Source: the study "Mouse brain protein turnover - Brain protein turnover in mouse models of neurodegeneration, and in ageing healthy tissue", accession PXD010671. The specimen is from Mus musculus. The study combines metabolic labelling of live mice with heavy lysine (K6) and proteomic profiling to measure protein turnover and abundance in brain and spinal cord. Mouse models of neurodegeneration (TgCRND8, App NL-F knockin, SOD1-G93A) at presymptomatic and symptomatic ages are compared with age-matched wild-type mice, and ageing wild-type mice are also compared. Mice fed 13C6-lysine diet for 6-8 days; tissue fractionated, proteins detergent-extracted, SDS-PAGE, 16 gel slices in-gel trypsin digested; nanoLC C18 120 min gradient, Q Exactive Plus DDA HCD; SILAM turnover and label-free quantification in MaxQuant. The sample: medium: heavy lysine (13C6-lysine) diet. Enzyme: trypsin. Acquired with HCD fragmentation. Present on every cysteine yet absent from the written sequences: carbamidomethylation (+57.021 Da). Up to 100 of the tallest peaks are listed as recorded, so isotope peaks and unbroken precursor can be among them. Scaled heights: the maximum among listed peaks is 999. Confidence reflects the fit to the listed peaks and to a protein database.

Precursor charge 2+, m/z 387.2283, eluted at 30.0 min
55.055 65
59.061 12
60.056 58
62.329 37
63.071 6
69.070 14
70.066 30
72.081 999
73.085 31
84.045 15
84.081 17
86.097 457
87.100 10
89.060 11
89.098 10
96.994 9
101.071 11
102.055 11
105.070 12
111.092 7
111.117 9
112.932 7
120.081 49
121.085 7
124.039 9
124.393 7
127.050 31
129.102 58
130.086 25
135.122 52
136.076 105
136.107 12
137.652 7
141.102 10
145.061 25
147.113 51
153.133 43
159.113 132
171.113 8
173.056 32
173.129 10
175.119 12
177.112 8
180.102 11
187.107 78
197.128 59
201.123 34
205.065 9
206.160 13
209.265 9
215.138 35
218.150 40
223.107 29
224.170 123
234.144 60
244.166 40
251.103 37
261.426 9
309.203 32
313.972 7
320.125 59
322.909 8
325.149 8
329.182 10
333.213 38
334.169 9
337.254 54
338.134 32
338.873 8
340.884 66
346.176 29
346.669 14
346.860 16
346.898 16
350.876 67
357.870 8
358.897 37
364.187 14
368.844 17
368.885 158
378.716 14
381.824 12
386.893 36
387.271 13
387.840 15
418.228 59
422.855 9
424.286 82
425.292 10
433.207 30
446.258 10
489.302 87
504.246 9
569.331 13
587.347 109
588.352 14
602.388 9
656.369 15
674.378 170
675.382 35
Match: VSYSLAK[Label:13C(6)], 99%
Elemental formula: C29[13C]6H58N8O11
Calculated mass: 772.4426 Da
Intensity explained: 62%
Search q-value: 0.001
Organism: Mus musculus
Residues the ladder does not order: none
Ions assigned: 72.081 is immonium V, 73.085 is immonium V 13C, 86.097 is immonium L/I, 87.100 is immonium L/I 13C, 135.122 is y1-H2O+, 136.076 is immonium Y, 136.107 is y1-NH3+, 153.133 is y1+, 159.113 is a2+, 173.129 is internal SL-CO, 187.107 is b2+, 201.123 is internal SL, 206.160 is y2-H2O+, 223.107 is internal SY-CO, 224.170 is y2+, 251.103 is internal SY, 320.125 is internal SYS-H2O, 329.182 is y6-NH3++, 337.254 is y3+, 338.134 is internal SYS, 346.176 is internal YSL-H2O, 364.187 is internal YSL, 378.716 is precursor-NH3++, 424.286 is y4+, 425.292 is y4+ 13C, 569.331 is y5-H2O+, 587.347 is y5+, 588.352 is y5+ 13C, 656.369 is y6-H2O+, 674.378 is y6+, 675.382 is y6+ 13C